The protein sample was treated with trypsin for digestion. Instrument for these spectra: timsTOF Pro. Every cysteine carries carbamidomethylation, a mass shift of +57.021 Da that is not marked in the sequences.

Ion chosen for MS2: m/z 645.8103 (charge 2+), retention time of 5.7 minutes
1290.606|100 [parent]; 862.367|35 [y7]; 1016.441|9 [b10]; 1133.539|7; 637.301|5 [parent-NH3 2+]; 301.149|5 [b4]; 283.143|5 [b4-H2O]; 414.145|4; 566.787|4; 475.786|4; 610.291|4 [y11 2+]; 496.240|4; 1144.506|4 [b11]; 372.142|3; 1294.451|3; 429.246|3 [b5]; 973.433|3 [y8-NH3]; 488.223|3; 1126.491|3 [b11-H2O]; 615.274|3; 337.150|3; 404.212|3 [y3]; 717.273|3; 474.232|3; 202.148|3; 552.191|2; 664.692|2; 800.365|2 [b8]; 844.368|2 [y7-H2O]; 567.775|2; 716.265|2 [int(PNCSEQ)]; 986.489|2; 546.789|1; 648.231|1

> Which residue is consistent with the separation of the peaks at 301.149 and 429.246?
gap=128.097; residue=lysine (K); residue mass=128.095

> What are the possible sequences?
- ASAAKPNCSEQK - very high, 99%

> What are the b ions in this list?
b4, b5, b8, b10 and b11.

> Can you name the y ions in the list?
y3, y7 and y11.

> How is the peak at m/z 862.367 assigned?
At m/z 862.367: y7, corresponding to the last 7 residues (PNCSEQK), charge 1+.

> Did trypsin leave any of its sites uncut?
Zero.